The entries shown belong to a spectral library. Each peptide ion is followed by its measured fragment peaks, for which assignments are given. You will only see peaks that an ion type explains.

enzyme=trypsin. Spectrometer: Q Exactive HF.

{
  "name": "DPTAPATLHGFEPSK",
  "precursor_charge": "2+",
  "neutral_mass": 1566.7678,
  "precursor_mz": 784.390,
  "peak_mz": [120.081, 129.102, 141.102, 147.113, 155.082, 169.098, 171.113, 173.092, 181.097, 185.092, 195.076, 199.107, 213.087, 227.102, 234.145, 252.135, 270.146, 296.124, 313.187, 314.134, 331.197, 367.161, 385.174, 442.228, 471.200, 520.288, 577.310, 592.313, 801.389, 1015.521, 1165.590, 1183.606, 1254.648],
  "RelativeIntensity": [26, 47, 8, 16, 10, 13, 7, 9, 11, 38, 10, 23, 28, 32, 7, 16, 13, 100, 11, 45, 42, 35, 8, 9, 18, 14, 8, 9, 27, 10, 8, 60, 10],
  "ion": ["immonium F", "y1-H2O", "internal-AP-CO", "y1", "internal-TA-H2O", "internal-AP", "internal-PT-CO", "internal-TA", "internal-PT-H2O", "a2", "b2-H2O", "internal-PT", "b2", "internal-EP", "y2", "internal-PTA-H2O", "internal-PTA", "b3-H2O", "y3-H2O", "b3", "y3", "b4-H2O", "b4", "y4-H2O", "internal-HGFE", "internal-PATLH", "internal-PATLHG", "y11^2", "y7", "y9", "y11-H2O", "y11", "y12"]
}
Confidence: 99%

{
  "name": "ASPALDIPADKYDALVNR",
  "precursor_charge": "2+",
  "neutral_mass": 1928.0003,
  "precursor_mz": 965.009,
  "peak_mz": [136.076, 141.102, 169.097, 175.119, 185.092, 185.128, 213.159, 238.119, 244.130, 256.129, 272.134, 282.180, 284.124, 327.167, 369.215, 397.208, 440.248, 510.294, 537.271, 555.281, 572.350, 631.331, 687.382, 690.307, 850.444, 978.536, 1093.560, 1164.615, 1244.619, 1261.652, 1374.728, 1375.725, 1489.757],
  "RelativeIntensity": [13, 13, 37, 12, 4, 5, 4, 11, 4, 11, 4, 16, 10, 18, 6, 100, 6, 6, 6, 7, 38, 4, 8, 4, 15, 29, 5, 8, 7, 75, 7, 8, 11],
  "ion": ["immonium Y", "internal-PA-CO", "internal-PA", "y1", "internal-SP", "internal-AL", "internal-LV", "b3-H2O", "internal-DK", "b3", "y2-NH3", "internal-PAL", "internal-PAD", "b4", "internal-SPAL", "internal-PALD", "b5", "internal-PALDI", "b6-H2O", "b6", "y5", "y11^2", "y6", "internal-PADKYD", "y7", "y8", "y9", "y10", "y11-NH3", "y11", "y12", "y12 M+1", "y13"]
}
Confidence: 99%